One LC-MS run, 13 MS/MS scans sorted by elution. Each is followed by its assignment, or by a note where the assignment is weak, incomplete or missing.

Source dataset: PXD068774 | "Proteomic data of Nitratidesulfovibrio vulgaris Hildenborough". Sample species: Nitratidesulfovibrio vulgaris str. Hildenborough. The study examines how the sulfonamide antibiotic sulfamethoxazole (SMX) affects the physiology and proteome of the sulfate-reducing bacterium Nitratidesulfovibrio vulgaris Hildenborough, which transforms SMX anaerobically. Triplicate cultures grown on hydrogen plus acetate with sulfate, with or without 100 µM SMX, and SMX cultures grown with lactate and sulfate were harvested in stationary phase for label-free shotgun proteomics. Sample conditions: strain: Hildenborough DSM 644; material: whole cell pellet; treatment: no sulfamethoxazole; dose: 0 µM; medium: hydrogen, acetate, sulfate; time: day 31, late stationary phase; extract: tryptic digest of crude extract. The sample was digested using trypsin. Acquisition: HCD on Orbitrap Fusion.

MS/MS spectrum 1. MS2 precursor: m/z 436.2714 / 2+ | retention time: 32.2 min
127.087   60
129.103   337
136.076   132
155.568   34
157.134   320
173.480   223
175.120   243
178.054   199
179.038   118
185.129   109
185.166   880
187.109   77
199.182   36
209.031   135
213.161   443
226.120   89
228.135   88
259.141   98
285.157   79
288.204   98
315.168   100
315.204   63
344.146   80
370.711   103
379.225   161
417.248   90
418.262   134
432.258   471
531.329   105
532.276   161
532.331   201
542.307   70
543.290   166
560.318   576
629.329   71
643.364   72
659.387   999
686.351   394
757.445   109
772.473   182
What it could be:
#1 VLVQGVTR | high
Bond coverage: 5 of 7
Precursor neutral mass: 870.528 Da
Labelled peaks:
* 175.120 = y1
* 432.258 = y4
* 560.318 = y5
* 659.387 = y6
* 772.473 = y7
* 213.161 = b2
* 259.141 = y2-NH3
* 542.307 = y5-H2O
* 543.290 = y5-NH3
* 185.166 = a2
* 228.135 = int(VQ)
* 285.157 = int(VQG)

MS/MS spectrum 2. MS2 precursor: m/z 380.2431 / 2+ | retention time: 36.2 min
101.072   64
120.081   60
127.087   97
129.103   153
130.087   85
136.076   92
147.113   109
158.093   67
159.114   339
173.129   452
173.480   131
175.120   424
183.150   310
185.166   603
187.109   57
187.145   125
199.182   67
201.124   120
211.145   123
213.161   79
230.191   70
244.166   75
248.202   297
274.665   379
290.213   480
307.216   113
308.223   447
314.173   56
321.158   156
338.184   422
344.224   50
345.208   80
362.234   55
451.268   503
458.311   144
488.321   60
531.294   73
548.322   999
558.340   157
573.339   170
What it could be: no reliable match
Precursor neutral mass: 758.472 Da

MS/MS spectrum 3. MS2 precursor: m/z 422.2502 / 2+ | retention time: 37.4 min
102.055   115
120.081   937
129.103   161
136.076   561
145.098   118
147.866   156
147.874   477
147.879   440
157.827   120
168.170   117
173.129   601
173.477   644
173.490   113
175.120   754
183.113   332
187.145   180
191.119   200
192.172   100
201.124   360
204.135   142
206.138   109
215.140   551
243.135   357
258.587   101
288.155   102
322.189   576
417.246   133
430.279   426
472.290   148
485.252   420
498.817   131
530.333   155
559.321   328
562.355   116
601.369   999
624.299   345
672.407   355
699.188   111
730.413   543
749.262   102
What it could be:
#1 IEALLER | moderate
#2 LEAILER | very low
Precursor neutral mass: 842.486 Da
Labelled peaks for the leading candidate:
* 175.120 = y1
* 417.246 = y3
* 530.333 = y4
* 601.369 = y5
* 730.413 = y6
* 243.135 = b2
* 215.140 = a2
* 102.055 = immonium E

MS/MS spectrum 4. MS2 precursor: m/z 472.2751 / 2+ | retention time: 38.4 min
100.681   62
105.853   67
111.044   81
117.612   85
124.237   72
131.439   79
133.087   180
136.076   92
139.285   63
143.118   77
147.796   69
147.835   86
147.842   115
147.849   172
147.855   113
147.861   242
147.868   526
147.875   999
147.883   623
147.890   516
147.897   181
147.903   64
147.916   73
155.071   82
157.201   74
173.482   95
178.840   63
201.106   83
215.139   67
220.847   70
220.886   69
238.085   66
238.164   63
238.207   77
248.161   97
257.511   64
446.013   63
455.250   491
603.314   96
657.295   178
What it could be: no reliable match
Precursor neutral mass: 942.536 Da

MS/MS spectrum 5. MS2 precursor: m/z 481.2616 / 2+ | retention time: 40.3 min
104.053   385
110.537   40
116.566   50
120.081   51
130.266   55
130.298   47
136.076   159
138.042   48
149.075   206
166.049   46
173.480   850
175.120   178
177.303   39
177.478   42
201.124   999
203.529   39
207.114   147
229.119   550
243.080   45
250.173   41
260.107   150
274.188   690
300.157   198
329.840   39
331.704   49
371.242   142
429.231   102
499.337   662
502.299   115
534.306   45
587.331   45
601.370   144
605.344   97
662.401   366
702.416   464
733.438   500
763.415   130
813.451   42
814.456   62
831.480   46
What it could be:
#1 MQTVLDVR | high
Bond coverage: 5 of 7
Precursor neutral mass: 960.509 Da
Labelled peaks:
* 175.120 = y1
* 274.188 = y2
* 502.299 = y4
* 601.370 = y5
* 702.416 = y6
* 260.107 = b2
* 813.451 = y7-NH3
* 243.080 = b2-NH3
* 104.053 = immonium M

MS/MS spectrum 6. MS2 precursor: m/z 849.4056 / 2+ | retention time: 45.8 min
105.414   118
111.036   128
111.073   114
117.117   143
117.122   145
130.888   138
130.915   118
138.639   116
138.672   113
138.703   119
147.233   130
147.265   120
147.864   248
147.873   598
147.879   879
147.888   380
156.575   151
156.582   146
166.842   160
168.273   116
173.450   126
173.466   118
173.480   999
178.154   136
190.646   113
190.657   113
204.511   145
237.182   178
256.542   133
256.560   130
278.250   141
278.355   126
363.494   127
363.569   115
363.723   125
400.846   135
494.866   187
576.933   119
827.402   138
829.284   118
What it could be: unidentified
Precursor neutral mass: 1696.797 Da

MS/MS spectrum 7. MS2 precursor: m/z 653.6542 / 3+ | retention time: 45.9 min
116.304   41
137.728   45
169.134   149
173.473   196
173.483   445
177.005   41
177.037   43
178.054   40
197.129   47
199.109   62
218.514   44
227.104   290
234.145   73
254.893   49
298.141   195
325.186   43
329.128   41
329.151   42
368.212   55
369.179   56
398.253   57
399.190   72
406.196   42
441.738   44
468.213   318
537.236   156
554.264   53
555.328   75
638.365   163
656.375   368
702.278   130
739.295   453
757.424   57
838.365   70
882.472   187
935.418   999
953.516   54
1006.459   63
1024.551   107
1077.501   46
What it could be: unassigned
Precursor neutral mass: 1957.941 Da

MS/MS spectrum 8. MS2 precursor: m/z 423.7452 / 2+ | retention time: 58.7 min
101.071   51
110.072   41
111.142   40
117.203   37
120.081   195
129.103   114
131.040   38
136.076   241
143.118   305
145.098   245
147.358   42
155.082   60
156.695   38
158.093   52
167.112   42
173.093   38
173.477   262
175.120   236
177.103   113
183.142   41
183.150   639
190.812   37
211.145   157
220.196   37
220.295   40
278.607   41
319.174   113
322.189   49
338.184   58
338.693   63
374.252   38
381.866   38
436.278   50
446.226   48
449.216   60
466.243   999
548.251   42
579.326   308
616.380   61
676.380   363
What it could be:
#1 GIPIFGSR | high
Bond coverage: 5 of 7
Precursor neutral mass: 845.476 Da
Labelled peaks:
* 175.120 = y1
* 319.174 = y3
* 466.243 = y4
* 579.326 = y5
* 676.380 = y6
* 338.693 = y6^2
* 158.093 = y1-NH3
* 449.216 = y4-NH3
* 143.118 = a2
* 183.150 = int(IP-CO)
* 211.145 = int(IP)
* 120.081 = immonium F

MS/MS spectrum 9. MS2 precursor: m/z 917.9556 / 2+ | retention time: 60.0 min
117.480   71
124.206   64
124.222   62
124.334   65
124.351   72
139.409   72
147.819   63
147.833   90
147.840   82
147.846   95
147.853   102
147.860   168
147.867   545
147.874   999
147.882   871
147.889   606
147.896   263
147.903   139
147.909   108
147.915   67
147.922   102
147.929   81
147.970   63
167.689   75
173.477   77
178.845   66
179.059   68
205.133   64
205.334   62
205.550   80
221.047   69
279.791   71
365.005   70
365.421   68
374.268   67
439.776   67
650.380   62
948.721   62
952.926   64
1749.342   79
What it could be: none found
Precursor neutral mass: 1833.897 Da

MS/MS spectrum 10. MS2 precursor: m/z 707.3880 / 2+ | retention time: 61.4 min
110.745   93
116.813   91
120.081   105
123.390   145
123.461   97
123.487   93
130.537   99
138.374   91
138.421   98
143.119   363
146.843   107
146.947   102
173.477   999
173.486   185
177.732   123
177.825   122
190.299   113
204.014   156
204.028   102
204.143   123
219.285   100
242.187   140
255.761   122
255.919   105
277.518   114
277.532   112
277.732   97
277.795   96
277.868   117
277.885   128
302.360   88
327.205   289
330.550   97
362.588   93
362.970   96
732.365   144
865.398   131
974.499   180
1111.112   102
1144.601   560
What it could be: unidentified
Precursor neutral mass: 1412.761 Da

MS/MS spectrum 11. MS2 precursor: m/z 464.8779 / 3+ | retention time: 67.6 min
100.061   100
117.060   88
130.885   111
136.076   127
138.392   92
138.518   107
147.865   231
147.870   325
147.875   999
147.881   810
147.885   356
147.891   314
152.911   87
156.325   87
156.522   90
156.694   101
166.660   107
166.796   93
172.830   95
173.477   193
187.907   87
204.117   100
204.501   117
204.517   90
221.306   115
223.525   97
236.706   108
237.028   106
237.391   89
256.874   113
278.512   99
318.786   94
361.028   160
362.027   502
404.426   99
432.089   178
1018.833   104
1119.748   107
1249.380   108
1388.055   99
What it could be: unassigned
Precursor neutral mass: 1391.612 Da

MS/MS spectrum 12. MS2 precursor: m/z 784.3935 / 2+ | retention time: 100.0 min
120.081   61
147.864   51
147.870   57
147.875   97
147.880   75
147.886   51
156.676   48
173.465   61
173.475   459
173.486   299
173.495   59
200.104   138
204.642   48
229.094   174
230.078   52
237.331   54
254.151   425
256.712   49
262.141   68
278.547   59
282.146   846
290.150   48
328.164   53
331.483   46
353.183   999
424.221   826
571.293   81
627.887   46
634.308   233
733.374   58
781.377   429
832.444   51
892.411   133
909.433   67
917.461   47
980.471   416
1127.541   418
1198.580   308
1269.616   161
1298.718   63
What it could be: none found
Precursor neutral mass: 1566.772 Da

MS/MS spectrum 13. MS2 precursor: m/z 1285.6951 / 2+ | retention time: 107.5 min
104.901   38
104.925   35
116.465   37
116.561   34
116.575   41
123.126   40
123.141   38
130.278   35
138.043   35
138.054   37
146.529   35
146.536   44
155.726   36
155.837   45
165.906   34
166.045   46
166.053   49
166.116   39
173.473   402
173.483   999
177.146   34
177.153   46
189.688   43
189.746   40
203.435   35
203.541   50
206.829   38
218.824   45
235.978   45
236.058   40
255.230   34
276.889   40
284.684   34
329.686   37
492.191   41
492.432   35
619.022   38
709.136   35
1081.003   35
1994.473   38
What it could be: no peptide assigned
Precursor neutral mass: 2569.376 Da